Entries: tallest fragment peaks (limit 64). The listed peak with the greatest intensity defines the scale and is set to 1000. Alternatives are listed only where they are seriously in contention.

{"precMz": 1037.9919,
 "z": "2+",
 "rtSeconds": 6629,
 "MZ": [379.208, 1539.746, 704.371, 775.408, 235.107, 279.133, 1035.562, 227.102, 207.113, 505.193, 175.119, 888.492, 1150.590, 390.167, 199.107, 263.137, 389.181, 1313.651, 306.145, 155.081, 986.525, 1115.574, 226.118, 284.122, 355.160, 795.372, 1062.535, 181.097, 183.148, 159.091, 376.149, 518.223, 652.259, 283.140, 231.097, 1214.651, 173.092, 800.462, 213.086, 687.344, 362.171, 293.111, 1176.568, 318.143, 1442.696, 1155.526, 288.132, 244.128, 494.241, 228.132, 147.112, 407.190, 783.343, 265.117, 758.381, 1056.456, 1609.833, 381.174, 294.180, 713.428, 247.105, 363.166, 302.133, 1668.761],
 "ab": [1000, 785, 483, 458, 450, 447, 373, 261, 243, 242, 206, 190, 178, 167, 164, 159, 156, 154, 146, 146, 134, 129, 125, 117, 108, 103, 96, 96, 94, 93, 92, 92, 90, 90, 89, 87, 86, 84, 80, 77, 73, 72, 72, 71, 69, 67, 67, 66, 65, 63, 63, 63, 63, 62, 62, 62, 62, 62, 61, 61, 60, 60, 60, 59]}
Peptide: YAATEPEYDFIAPIDGFR - high, 99%
Monoisotopic mass: 2073.9684 Da; Intensity explained: 72%
Peak labels: 379.21 is y3+ | 1539.75 is y13+ | 704.37 is y6+ | 775.41 is y7+ | 235.11 is b2+ | 1035.56 is y9+ | 227.10 is int EP | 207.11 is a2+ | 505.19 is int PEYD | 175.12 is y1+ | 888.49 is y8+ | 1150.59 is y10+ | 390.17 is int PEY | 199.11 is int EP-CO | 389.18 is b4-H2O+ | 1313.65 is y11+ | 306.15 is b3+ | 155.08 is int AT-H2O | 226.12 is int AAT-H2O | 284.12 is int ATE-H2O | 518.22 is b5-H2O+ | 652.26 is int PEYDF | 231.10 is int TE | 173.09 is int AT | 213.09 is int TE-H2O | 687.34 is y6-NH3+ | 293.11 is int EY | 1442.70 is y12+ | 288.13 is b3-H2O+ | 244.13 is int AAT | 494.24 is y4+ | 407.19 is b4+ | 265.12 is int EY-CO | 758.38 is y7-NH3+ | 302.13 is int ATE

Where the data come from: Experimental condition: organism: human gut metagenome; material: feces. Digest: trypsin. The mass spectrometer was Q Exactive HF.